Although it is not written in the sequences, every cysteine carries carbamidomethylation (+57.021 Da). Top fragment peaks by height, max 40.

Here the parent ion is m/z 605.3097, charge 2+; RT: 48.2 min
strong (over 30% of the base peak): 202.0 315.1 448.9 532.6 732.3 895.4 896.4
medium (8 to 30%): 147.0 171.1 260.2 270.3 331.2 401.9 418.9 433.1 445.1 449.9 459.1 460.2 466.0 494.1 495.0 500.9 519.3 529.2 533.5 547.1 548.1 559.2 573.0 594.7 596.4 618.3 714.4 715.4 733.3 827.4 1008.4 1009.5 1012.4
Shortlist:
  SNLYNASEALK (prob. 0.99)
Chemical formula: C52H84N14O19
Precursor error: +0.9 ppm
Explained intensity: 55%
Protein match: Large ribosomal subunit protein uL1 (rplA, D6GQ79)
Position in protein: 18-28
Precursor neutral mass: 1208.605 Da
Stretches of unproven order: S1-N2, S7-E8
Annotation: b2 202.0, y8 895.4, y7 732.3, b3 315.1, y8 13C 896.4, y9 1008.4, y5-18 529.2, y5 547.1, y6 618.3, b4-18 or y4 460.2, y1 147.0, y2 260.2, precursor-18^2 596.4, y3 331.2, y9 13C 1009.5

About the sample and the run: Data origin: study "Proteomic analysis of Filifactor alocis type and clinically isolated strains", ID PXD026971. The sample material stems from Filifactor alocis. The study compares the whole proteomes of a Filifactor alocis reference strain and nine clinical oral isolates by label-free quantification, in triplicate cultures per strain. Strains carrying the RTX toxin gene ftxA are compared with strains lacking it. Sample details: material: cells; medium: fastidious anaerobe agar; time: 3 days; extract: tryptic digest (PreOmics iST). The protease used was trypsin. Acquisition details: instrument Orbitrap Fusion, fragmentation HCD. Fragment masses are of low resolution, good to about 0.5 m/z.